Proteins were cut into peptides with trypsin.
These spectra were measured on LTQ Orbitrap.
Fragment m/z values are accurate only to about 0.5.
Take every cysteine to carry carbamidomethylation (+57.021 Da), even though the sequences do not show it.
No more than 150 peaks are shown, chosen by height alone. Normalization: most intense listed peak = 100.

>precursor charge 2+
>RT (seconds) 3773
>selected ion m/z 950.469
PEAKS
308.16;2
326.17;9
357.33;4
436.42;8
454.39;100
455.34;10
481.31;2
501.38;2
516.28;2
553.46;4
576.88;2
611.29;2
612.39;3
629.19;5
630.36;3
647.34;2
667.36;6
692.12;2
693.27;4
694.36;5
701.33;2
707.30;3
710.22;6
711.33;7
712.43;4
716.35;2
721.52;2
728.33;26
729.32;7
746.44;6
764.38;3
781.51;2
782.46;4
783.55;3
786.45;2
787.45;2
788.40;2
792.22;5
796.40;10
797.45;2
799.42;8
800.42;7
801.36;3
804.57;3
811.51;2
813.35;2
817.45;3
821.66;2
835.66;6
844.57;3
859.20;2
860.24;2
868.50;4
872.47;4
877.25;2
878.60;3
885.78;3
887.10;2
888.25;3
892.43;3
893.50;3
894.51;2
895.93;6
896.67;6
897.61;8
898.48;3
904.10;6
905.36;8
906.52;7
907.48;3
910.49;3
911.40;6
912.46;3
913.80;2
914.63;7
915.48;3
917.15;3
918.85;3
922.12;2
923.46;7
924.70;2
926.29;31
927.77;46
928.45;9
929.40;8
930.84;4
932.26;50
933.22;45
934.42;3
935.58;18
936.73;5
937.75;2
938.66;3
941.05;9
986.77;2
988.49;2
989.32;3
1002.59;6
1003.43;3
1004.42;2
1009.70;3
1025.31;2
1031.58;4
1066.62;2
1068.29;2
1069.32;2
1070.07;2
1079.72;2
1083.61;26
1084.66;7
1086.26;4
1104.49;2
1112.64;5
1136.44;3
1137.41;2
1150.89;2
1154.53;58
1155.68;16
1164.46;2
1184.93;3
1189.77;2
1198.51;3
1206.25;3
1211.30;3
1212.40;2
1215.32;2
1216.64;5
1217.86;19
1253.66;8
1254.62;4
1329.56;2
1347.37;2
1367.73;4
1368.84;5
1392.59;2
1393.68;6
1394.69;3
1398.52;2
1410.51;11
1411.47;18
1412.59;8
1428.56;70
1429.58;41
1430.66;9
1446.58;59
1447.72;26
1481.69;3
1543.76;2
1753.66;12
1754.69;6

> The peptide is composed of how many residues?
It has 18 residues.

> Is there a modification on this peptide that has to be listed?
None to report.

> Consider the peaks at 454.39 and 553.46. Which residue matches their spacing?
A gap of 99.07 fits valine (V), residue mass 99.07.

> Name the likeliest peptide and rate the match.
ETSTNNVAEGTENVPPIK
Confidence: high

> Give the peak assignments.
357.33 y3, 454.39 y4, 455.34 y4 isotope, 553.46 y5, 629.19 b6-H2O, 647.34 b6, 667.36 y6, 728.33 b7-H2O, 796.40 y7, 797.45 y7 isotope, 817.45 b8, 928.45 b9-H2O, 1003.43 b10, 1004.42 b10 isotope, 1083.61 y10, 1084.66 y10 isotope, 1104.49 b11, 1154.53 y11, 1155.68 y11 isotope, 1253.66 y12, 1254.62 y12 isotope, 1329.56 b13-H2O, 1367.73 y13, 1368.84 y13 isotope, 1428.56 b14-H2O, 1429.58 b14-H2O isotope, 1446.58 b14, 1447.72 b14 isotope, 1481.69 y14, 1543.76 b15, 1753.66 b17, 1754.69 b17 isotope

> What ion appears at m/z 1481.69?
That peak, m/z 1481.69, is y14: the last 14 residues (NNVAEGTENVPPIK), charge 1+.

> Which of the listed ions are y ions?
y3, y4, y5, y6, y7, y10, y11, y12, y13 and y14.

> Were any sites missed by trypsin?
No missed cleavages.